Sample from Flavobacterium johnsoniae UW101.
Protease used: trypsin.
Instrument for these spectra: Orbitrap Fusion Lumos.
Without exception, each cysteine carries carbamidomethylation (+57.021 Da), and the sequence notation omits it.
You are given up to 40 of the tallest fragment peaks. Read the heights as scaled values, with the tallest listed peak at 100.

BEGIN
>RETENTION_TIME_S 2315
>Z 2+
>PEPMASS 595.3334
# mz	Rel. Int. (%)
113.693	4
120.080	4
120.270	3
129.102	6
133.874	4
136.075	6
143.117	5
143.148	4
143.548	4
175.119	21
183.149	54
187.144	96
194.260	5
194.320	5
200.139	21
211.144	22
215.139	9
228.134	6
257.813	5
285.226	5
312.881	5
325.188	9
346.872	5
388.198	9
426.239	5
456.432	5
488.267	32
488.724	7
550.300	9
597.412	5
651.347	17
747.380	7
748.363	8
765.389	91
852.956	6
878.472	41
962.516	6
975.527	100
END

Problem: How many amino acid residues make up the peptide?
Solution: 10 residues in total.

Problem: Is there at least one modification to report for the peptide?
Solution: Negative.

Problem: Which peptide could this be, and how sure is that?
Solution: TIPLNTFLDR [99%]

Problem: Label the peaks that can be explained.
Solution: 975.527 (y_8), 187.144 (a_2), 765.389 (y_6), 183.149 (int IP-CO), 878.472 (y_7), 488.267 (y_8²⁺), 211.144 (int IP), 175.119 (y_1), 200.139 (int LN-CO), 651.347 (y_5), 325.188 (int PLN), 550.300 (y_4), 215.139 (b_2), 748.363 (y_6-NH3), 747.380 (y_6-H2O), 228.134 (int LN), 120.080 (immonium F)

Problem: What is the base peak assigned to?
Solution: The ion y_8 accounts for m/z 975.527: the last 8 residues (PLNTFLDR), charge 1+.

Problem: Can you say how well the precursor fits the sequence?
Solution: Since the calculated m/z is 595.3324, the error works out to +1.7 ppm.

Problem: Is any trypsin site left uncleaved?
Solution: No, none.

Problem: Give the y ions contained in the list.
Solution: y1, y4, y5, y6, y7 and y8.